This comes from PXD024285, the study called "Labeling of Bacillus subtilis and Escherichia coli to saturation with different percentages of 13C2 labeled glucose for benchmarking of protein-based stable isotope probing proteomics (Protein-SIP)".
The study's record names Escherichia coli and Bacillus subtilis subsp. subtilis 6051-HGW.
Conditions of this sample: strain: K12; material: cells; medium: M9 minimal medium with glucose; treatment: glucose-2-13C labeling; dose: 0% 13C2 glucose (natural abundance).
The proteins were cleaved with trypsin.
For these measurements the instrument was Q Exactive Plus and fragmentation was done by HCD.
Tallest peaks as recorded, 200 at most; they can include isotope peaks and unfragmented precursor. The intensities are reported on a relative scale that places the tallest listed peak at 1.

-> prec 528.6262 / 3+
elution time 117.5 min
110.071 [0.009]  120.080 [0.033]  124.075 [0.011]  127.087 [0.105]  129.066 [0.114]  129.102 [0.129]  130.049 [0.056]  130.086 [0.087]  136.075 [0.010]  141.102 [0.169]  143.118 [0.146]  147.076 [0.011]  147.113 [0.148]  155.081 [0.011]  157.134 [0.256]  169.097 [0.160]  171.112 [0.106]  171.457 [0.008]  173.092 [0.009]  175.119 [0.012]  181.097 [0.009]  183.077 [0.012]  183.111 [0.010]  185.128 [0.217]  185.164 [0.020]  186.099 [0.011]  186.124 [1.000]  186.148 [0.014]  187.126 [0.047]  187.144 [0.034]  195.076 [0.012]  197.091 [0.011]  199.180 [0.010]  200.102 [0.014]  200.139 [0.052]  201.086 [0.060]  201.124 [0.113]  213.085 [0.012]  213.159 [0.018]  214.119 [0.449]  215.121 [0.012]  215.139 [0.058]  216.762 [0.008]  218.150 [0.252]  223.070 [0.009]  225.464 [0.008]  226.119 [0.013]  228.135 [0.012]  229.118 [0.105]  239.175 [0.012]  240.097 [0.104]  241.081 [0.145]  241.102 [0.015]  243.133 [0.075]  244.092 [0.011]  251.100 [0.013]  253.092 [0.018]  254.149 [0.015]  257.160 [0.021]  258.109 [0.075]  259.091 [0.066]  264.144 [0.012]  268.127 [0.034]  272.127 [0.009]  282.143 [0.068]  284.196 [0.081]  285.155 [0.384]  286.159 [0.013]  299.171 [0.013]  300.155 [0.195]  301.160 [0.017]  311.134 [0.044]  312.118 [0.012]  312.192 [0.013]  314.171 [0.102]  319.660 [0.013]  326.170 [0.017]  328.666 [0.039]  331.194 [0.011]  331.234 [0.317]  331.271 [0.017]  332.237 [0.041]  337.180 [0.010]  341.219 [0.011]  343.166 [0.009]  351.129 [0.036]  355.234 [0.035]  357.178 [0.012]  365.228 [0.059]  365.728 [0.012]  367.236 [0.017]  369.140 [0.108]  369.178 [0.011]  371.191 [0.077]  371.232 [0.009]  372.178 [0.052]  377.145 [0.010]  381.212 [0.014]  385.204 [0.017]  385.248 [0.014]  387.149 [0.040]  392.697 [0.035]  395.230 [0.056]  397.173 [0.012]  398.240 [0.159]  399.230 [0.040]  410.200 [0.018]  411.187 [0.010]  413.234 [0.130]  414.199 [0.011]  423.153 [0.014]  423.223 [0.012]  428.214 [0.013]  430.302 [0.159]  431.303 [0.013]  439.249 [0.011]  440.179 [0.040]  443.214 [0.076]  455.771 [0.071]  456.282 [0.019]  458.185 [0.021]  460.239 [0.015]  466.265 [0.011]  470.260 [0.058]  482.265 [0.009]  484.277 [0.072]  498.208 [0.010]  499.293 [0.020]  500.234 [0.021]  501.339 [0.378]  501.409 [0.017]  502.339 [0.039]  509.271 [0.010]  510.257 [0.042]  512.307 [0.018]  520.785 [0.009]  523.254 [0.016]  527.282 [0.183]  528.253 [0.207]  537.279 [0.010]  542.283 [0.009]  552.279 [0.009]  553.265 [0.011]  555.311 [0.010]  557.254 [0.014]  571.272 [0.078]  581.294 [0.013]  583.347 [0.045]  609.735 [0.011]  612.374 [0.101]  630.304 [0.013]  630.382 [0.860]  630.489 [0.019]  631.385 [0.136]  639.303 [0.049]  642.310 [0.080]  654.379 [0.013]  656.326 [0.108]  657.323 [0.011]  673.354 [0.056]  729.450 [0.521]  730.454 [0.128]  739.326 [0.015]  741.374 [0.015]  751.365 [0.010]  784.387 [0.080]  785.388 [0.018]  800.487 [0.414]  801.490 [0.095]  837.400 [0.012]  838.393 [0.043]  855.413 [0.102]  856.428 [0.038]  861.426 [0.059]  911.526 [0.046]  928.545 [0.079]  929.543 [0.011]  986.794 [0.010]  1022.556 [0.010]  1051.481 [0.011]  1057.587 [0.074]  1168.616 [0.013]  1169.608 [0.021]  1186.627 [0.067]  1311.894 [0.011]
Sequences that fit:
  NVALEEQAVEAVLAK [high, 99%]
Calculated mass: 1582.8566 Da
Precursor mass error: +0.1 ppm
Explained intensity: 77%
Source protein: Trigger factor (tig, P0A851)
Position in protein: 400-414
Species: Escherichia coli
Precursor neutral mass: 1582.857 Da
Order taken from the database: N1-V2
Fragment ions: [(147.11, "y1 +K"), (218.15, "y2 +A"), (331.23, "y3 +L"), (430.30, "y4 +V"), (501.34, "y5 +A"), (630.38, "y6 +E"), (729.45, "y7 +V"), (365.23, "y7²⁺"), (800.49, "y8 +A"), (928.55, "y9 +Q"), (1057.59, "y10 +E"), (1186.63, "y11 +E"), (214.12, "b2 +NV"), (285.16, "b3 +A"), (398.24, "b4 +L"), (656.33, "b6 +EE"), (784.39, "b7 +Q"), (855.41, "b8 +A"), (129.10, "y1-H2O"), (130.09, "y1-NH3"), (200.14, "y2-H2O"), (201.12, "y2-NH3"), (612.37, "y6-H2O"), (911.53, "y9-NH3"), (455.77, "y9-H2O²⁺"), (520.79, "y10-NH3²⁺"), (1168.62, "y11-H2O"), (1169.61, "y11-NH3"), (197.09, "b2-NH3"), (268.13, "b3-NH3"), (381.21, "b4-NH3"), (509.27, "b5-H2O"), (510.26, "b5-NH3"), (639.30, "b6-NH3"), (838.39, "b8-NH3"), (186.12, "a2"), (257.16, "a3"), (143.12, "int VA-CO"), (157.13, "int AL-CO"), (171.11, "int VA"), (173.09, "int EA-CO"), (183.08, "int EA-H2O"), (185.13, "int AL"), (185.16, "int VL-CO"), (200.10, "int QA"), (201.09, "int EA"), (213.16, "int VL"), (215.14, "int LE-CO"), (229.12, "int VE"), (240.10, "int EQ-H2O"), (241.08, "int EE-H2O"), (243.13, "int LE"), (258.11, "int EQ"), (259.09, "int EE"), (282.14, "int AVE-H2O"), (284.20, "int VAL"), (299.17, "int QAV"), (300.16, "int AVE"), (314.17, "int ALE"), (355.23, "int AVLA"), (369.14, "int EEQ-H2O"), (371.19, "int AVEA"), (372.18, "int LEE"), (387.15, "int EEQ"), (428.21, "int EQAV"), (443.21, "int ALEE"), (458.19, "int EEQA"), (500.23, "int LEEQ"), (187.13, "a2+i"), (215.12, "b2+i"), (241.10, "int EQ-H2O+i"), (286.16, "b3+i"), (301.16, "int AVE+i"), (332.24, "y3+i"), (365.73, "y7²⁺+i"), (431.30, "y4+i"), (502.34, "y5+i"), (631.39, "y6+i"), (657.32, "b6+i"), (730.45, "y7+i"), (785.39, "b7+i"), (801.49, "y8+i"), (929.54, "y9+i")]